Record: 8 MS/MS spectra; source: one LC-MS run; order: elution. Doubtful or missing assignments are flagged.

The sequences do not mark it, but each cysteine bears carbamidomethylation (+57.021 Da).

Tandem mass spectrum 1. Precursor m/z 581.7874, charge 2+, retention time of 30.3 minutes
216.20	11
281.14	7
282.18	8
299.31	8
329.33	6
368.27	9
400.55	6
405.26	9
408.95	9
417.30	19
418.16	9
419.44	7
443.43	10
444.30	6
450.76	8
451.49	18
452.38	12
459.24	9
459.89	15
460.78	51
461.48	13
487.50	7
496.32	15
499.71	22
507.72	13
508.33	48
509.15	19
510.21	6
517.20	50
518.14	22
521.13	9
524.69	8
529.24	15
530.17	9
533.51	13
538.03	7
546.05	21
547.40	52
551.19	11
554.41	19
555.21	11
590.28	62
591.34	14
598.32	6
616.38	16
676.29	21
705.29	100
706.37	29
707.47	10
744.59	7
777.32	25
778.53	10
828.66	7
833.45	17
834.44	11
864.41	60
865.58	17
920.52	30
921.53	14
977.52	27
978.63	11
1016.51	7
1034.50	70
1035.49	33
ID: KGLSTEQRDE, probability 0.99
Residues the ladder does not order: R8-D9
Assigned peaks: [(547.40, "y4"), (676.29, "y5"), (777.32, "y6"), (864.41, "y7"), (977.52, "y8"), (1034.50, "y9"), (299.31, "b3"), (487.50, "b5"), (616.38, "b6"), (744.59, "b7"), (508.33, "b9++"), (529.24, "y4-H2O"), (1016.51, "y9-H2O"), (281.14, "b3-H2O"), (282.18, "b3-NH3"), (368.27, "b4-H2O"), (598.32, "b6-H2O"), (865.58, "y7 M+1"), (978.63, "y8 M+1"), (1035.49, "y9 M+1")]

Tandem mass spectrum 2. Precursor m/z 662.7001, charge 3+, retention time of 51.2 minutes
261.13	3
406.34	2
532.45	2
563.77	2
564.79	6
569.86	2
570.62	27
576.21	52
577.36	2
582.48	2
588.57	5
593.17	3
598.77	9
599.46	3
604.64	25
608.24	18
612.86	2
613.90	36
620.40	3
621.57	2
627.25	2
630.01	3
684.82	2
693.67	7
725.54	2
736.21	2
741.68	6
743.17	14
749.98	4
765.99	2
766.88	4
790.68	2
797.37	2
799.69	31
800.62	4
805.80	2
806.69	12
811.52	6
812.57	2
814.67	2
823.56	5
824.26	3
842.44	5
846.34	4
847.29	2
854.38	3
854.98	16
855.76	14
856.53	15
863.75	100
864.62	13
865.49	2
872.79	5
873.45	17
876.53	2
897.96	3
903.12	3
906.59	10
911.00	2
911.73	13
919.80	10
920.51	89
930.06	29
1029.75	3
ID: KLVIKNDKGRLSEEDIE, probability 0.98
Residues the ladder does not order: K1-L2, N6-D7, K8-E13, E14-D15
Assigned peaks: [(261.13, "y2"), (588.57, "y10++"), (766.88, "y13++"), (823.56, "y14++"), (873.45, "y15++"), (582.48, "b5"), (811.52, "b7"), (741.68, "b13++"), (863.75, "b15++"), (576.21, "b15+++"), (920.51, "b16++"), (613.90, "b16+++"), (812.57, "b7 M+1")]

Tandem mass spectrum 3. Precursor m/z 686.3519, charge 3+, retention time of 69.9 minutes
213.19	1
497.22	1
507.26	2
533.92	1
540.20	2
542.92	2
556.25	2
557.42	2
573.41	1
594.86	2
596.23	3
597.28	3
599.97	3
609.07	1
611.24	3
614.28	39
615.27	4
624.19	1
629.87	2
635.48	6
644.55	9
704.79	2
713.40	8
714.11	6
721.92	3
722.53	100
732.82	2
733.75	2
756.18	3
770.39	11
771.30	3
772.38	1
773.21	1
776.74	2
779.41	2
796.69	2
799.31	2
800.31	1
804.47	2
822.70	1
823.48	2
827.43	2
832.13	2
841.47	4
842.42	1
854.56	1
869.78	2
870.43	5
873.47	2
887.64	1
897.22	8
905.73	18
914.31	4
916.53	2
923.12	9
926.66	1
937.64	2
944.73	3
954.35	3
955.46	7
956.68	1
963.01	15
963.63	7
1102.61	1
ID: not identified

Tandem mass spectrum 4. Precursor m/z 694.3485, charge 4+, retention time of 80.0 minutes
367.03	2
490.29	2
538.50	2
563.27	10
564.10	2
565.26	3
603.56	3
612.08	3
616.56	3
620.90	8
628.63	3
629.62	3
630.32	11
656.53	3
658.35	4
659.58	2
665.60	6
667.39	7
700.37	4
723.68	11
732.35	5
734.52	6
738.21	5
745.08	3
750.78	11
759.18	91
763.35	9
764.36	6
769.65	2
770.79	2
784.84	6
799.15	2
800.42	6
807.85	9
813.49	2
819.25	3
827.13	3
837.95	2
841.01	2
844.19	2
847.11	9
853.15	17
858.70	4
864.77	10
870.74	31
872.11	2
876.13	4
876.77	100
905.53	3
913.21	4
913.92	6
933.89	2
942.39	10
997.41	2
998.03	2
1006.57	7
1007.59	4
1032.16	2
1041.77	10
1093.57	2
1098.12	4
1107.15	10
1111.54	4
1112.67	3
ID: unassigned

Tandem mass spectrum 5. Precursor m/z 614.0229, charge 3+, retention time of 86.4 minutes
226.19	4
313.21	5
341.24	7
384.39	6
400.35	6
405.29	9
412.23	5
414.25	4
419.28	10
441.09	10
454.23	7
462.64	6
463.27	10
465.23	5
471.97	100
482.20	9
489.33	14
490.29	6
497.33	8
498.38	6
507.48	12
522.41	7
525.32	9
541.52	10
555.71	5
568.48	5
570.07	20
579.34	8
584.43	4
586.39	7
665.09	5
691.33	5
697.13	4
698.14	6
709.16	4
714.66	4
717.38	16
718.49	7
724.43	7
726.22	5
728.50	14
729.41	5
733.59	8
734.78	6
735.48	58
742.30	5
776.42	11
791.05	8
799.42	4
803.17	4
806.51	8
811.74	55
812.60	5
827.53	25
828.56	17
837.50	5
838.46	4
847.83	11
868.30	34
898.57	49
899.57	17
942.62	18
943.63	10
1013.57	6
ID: unknown

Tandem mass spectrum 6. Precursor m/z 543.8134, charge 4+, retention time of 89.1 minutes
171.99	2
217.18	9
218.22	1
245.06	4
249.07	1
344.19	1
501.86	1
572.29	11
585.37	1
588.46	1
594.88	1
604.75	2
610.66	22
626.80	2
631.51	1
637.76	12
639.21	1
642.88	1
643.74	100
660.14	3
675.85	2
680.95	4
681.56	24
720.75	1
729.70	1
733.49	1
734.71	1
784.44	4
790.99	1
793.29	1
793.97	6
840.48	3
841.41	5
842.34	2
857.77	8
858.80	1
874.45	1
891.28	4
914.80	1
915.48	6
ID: unknown

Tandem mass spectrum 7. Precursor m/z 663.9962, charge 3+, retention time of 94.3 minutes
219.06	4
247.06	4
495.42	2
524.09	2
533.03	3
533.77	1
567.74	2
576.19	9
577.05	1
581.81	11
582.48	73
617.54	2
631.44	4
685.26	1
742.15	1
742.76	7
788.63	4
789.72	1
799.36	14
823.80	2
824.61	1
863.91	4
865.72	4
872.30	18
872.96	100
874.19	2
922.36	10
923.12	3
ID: VFPAMVNDKQLHSFDLE, probability 0.90
Residues the ladder does not order: V1-F2, P3-A4, M5-D15
Assigned peaks: [(788.63, "y13++"), (872.30, "y15++"), (247.06, "b2"), (865.72, "b15++"), (922.36, "b16++"), (576.19, "y15-H2O+++"), (219.06, "a2"), (799.36, "b14-NH3++ or b14-H2O++")]

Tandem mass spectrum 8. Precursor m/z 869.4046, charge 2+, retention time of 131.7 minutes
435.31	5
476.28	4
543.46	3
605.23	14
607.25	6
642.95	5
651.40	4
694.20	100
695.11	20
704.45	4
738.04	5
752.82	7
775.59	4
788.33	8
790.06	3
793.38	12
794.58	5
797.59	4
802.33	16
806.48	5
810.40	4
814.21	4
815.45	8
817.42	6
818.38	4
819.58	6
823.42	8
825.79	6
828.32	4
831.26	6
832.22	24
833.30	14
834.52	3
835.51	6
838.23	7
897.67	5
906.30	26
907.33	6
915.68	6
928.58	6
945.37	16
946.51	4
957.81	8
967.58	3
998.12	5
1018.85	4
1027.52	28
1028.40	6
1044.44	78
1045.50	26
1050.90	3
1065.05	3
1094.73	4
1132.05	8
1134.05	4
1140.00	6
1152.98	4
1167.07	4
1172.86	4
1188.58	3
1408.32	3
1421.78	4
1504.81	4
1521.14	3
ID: FFYNFILVSDSGEEA, probability 0.90
Residues the ladder does not order: F1-I6, D10-A15
Assigned peaks: [(607.25, "y6"), (694.20, "y7"), (793.38, "y8"), (906.30, "y9"), (832.22, "b6"), (945.37, "b7"), (1044.44, "b8"), (814.21, "b6-H2O"), (815.45, "b6-NH3"), (1027.52, "b8-NH3"), (695.11, "y7 M+1"), (833.30, "b6 M+1"), (907.33, "y9 M+1"), (946.51, "b7 M+1"), (1028.40, "b8-NH3 M+1"), (1045.50, "b8 M+1")]

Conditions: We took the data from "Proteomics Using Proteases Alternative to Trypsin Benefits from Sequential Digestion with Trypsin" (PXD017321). The sample was taken from Schizosaccharomyces pombe OY26. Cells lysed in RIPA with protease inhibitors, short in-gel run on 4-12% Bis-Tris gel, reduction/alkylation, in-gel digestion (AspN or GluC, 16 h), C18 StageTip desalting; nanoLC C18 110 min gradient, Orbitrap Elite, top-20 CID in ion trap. Sample conditions: strain: oy26; material: whole cell lysate; extract: in-gel digest with GluC. The proteins were cleaved with Glu-C. How were the spectra acquired? On LTQ Orbitrap Elite, using CID. Low-resolution MS/MS; allow 0.5 m/z on fragment masses.